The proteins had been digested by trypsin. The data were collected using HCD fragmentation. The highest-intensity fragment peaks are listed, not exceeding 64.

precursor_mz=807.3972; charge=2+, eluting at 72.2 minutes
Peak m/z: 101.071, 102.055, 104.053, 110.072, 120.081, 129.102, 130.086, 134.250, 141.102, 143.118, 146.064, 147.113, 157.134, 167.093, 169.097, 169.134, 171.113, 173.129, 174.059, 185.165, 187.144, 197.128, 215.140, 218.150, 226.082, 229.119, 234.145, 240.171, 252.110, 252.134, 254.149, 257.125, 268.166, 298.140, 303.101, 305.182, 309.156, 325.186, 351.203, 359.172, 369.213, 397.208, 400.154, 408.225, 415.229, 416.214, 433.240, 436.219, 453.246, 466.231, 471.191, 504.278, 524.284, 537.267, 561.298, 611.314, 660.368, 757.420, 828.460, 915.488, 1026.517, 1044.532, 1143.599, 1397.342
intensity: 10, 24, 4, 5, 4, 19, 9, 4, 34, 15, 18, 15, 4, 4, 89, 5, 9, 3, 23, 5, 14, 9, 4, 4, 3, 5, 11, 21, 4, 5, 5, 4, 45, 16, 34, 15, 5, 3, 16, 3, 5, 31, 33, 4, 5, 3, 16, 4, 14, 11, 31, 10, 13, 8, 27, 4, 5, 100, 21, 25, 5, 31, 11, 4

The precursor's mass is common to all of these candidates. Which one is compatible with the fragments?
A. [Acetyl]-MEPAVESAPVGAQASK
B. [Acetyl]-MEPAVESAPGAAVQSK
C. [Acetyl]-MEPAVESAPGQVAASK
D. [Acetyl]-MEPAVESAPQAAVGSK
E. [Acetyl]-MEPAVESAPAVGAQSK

A, namely [Acetyl]-MEPAVESAPVGAQASK.

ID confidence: 99%
Peak annotations:
  101.071 Imm-Q
  102.055 Imm-E
  104.053 Imm-M
  129.102 y1-H2O
  130.086 y1-NH3
  141.102 PA-CO internal
  143.118 AV-CO internal
  146.064 a1
  147.113 y1
  169.097 PA internal
  169.134 PV-CO internal
  171.113 AV internal
  174.059 b1
  197.128 PV internal
  229.119 VE internal
  234.145 y2
  254.149 PVG internal
  257.125 GAQ internal
  268.166 PAV internal
  298.140 EPA internal
  303.101 b2
  305.182 y3
  325.186 APVG internal
  397.208 EPAV internal
  400.154 b3
  415.229 y4-H2O
  416.214 y4-NH3
  433.240 y4
  453.246 PVGAQ internal
  471.191 b4
  504.278 y5
  524.284 PVGAQA internal
  561.298 y6
  660.368 y7
  757.420 y8
  828.460 y9
  915.488 y10
  1026.517 y11-H2O
  1044.532 y11
  1143.599 y12